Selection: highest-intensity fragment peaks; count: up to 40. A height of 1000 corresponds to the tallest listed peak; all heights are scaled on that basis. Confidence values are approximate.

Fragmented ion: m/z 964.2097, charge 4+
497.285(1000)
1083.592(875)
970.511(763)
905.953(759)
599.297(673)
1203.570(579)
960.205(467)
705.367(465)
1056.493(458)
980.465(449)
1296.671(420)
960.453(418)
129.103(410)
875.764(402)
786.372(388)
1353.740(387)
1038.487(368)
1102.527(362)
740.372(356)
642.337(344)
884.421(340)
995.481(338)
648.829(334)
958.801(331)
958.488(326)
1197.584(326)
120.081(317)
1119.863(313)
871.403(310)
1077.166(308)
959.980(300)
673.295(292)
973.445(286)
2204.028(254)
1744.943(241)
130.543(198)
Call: TREGNDLWNEMKESGVIDKMSMVFGQMNEPPGAR (confidence 60%); alternatively something unlisted (confidence 40%)
Interpreted peaks:
120.081  imm F
497.285  y5+
673.295  b6+
740.372  y7+
786.372  b7+
871.403  y8+
884.421  b23+++
980.465  b17++
995.481  y18-H2O++
1038.487  y10-H2O+
1056.493  y10+
1203.570  y11+
Probable second peptide in the scan: RAGITPEEVDEVIMGNVLSAGLGQNPAR, charge 3, m/z 965.17; its peaks: y6+ 642.337, y10+ 970.511, y11+ 1083.592, b11+ 1197.584

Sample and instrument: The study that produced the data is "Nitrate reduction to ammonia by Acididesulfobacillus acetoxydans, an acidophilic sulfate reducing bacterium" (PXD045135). In terms of species, the sample is from Acididesulfobacillus acetoxydans. Experimental condition: strain: DSM 29876; material: cells; medium: anoxic basal medium with glycerol and yeast extract; time: mid-exponential phase; treatment: nitrate as electron acceptor (20 mM nitrate). Peptides were produced with trypsin as the protease. How were the spectra acquired? On Orbitrap Exploris 480, using HCD.